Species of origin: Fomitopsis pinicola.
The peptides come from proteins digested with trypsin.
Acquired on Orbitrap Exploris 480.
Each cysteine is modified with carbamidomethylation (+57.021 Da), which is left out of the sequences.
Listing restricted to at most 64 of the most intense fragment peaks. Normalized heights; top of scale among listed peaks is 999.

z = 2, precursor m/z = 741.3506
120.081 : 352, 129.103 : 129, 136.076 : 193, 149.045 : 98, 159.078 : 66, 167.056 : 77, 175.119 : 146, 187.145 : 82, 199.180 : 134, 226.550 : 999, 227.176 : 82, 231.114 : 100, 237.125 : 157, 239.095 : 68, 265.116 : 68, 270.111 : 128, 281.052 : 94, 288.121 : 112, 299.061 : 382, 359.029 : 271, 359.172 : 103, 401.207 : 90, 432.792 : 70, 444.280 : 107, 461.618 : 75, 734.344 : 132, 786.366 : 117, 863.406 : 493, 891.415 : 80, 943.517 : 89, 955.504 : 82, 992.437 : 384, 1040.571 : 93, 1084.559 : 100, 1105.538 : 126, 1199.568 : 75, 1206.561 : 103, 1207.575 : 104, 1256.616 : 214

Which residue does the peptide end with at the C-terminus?
R = arginine.

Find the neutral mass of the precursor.
1480.687 Da = 2 × (m/z − 1.00728).

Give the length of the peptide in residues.
The peptide is 13 residues long.

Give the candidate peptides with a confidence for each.
GAFTLEEVEAEMR (confidence 0.99)

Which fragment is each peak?
120.08 = imm. F, 175.12 = y1, 359.17 = b4-H2O, 734.34 = y6, 863.41 = y7, 992.44 = y8, 1105.54 = y9, 1206.56 = y10, 1207.58 = y10 13C

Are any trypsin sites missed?
It has none.

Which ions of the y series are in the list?
y1, y6, y7, y8, y9 and y10.